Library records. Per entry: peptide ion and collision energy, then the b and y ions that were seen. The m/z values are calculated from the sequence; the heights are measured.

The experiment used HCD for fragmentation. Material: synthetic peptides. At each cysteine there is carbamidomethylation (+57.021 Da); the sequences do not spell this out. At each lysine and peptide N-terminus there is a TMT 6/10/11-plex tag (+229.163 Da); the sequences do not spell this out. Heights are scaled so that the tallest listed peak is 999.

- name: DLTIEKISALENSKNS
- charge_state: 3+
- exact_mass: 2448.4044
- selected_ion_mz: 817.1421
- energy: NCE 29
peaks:
345.197/803 (b1)
458.281/304 (b2)
559.329/304 (b3)
577.351/174 (y3)
579.860/890 (b6^2)
636.402/999 (b7^2)
664.383/282 (y4)
672.413/195 (b4)
679.918/868 (b8^2)
715.437/890 (b9^2)
771.979/868 (b10^2)
778.426/586 (y5)
801.456/500 (b5)
824.985/500 (y11^2)
836.500/782 (b11^2)
889.507/326 (y12^2)
893.522/326 (b12^2)
907.468/369 (y6)
937.038/87 (b13^2)
946.049/195 (y13^2)
996.573/326 (y14^2)
1020.552/326 (y7)
1053.115/369 (y15^2)
1091.589/239 (y8)
1115.667/65 (b14^2)
1178.621/500 (y9)
1291.706/174 (y10)
END

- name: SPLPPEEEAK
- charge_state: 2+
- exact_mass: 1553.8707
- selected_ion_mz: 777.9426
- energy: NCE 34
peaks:
317.202/719 (b1)
376.276/320 (y1)
414.255/70 (b2)
447.313/240 (y2)
466.250/170 (y6^2)
514.777/809 (y7^2)
527.339/769 (b3)
576.355/140 (y3)
619.845/20 (y9^2)
624.392/40 (b4)
705.398/150 (y4)
834.441/90 (y5)
850.487/30 (b6)
931.493/320 (y6)
979.530/40 (b7)
1028.546/999 (y7)
1108.572/40 (b8)
1141.630/50 (y8)
1179.609/20 (b9)
1238.683/220 (y9)
END

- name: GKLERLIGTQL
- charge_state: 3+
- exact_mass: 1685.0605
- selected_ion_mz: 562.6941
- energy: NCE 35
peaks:
132.102/999 (y1)
260.160/333 (y2)
443.792/666 (b4^2)
521.842/666 (b5^2)
663.437/666 (b8^2)
700.445/666 (y10^2)
713.961/999 (b9^2)
777.990/999 (b10^2)
END

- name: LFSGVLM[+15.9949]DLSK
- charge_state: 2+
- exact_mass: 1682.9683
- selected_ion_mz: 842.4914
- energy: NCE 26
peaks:
343.254/599 (b1)
376.276/320 (y1)
463.308/230 (y2)
490.323/400 (b2)
576.392/999 (y3)
577.355/260 (b3)
634.376/110 (b4)
671.368/80 (y10^2)
691.419/190 (y4)
733.445/410 (b5)
838.454/160 (y5)
846.529/250 (b6)
951.538/270 (y6)
993.564/110 (b7)
1050.607/60 (y7)
1107.628/170 (y8)
1108.591/679 (b8)
1194.660/270 (y9)
1221.675/120 (b9)
1308.707/120 (b10)
1341.729/350 (y10)
END

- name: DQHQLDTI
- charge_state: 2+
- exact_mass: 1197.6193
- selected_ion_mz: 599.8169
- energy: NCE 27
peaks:
233.150/70 (y2)
345.197/90 (b1)
348.177/20 (y3)
369.690/529 (b4^2)
426.232/370 (b5^2)
461.261/30 (y4)
473.256/30 (b2)
483.746/999 (b6^2)
534.270/500 (b7^2)
589.319/40 (y5)
610.315/200 (b3)
738.373/140 (b4)
851.457/50 (b5)
854.437/20 (y7)
966.484/50 (b6)
END

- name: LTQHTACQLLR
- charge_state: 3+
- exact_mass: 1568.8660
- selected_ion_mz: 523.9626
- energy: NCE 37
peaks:
175.119/390 (y1)
288.203/110 (y2)
343.254/170 (b1)
345.192/30 (y5^2)
355.213/200 (b4^2)
401.287/90 (y3)
405.737/250 (b5^2)
441.256/40 (b6^2)
444.302/290 (b2)
499.764/30 (y8^2)
521.271/70 (b7^2)
529.346/130 (y4)
572.361/999 (b3)
585.300/50 (b8^2)
614.317/40 (y10^2)
689.376/400 (y5)
709.419/60 (b4)
760.413/659 (y6)
861.461/490 (y7)
998.520/70 (y8)
END

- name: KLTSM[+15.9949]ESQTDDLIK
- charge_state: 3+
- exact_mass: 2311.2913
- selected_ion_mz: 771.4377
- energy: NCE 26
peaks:
294.218/60 (b1^2)
350.760/90 (b2^2)
376.276/999 (y1)
401.284/160 (b3^2)
444.800/100 (b4^2)
467.276/10 (y6^2)
489.360/709 (y2)
518.317/120 (b5^2)
531.306/30 (y7^2)
574.822/20 (y8^2)
582.839/410 (b6^2)
587.428/70 (b1)
602.444/609 (y3)
626.355/400 (b7^2)
690.384/709 (b8^2)
717.471/559 (y4)
740.908/410 (b9^2)
798.421/559 (b10^2)
801.560/50 (b3)
832.498/539 (y5)
855.935/959 (b11^2)
888.592/50 (b4)
912.477/529 (b12^2)
933.545/569 (y6)
969.019/290 (b13^2)
1035.627/20 (b5)
1061.604/130 (y7)
1148.636/190 (y8)
1164.670/50 (b6)
1251.702/30 (b7)
1277.679/50 (y9)
1379.760/20 (b8)
1511.746/20 (y11)
END

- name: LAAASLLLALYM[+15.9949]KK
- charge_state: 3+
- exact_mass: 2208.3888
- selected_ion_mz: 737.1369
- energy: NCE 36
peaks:
343.254/599 (b1)
367.270/110 (y2^2)
376.276/370 (y1)
414.291/430 (b2)
440.788/60 (y3^2)
485.328/380 (b3)
522.320/180 (y4^2)
556.366/370 (b4)
578.862/120 (y5^2)
614.380/140 (y6^2)
643.398/519 (b5)
670.922/120 (y7^2)
727.464/90 (y8^2)
733.534/250 (y2)
756.482/919 (b6)
784.007/40 (y9^2)
827.523/90 (y10^2)
863.041/80 (y11^2)
869.566/999 (b7)
880.569/150 (y3)
898.560/120 (y12^2)
917.567/60 (b13^2)
934.078/220 (y13^2)
982.650/440 (b8)
1043.632/240 (y4)
1053.687/509 (b9)
1156.716/160 (y5)
1166.771/250 (b10)
1227.754/160 (y6)
1329.834/40 (b11)
1340.838/90 (y7)
1453.922/30 (y8)
END

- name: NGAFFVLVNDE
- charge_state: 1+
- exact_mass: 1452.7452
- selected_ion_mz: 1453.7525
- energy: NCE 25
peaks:
344.213/70 (b1)
401.235/50 (b2)
472.272/180 (b3)
619.340/270 (b4)
766.409/509 (b5)
865.477/999 (b6)
978.561/889 (b7)
1077.629/949 (b8)
1110.547/20 (y10)
1191.672/200 (b9)
1306.699/300 (b10)
END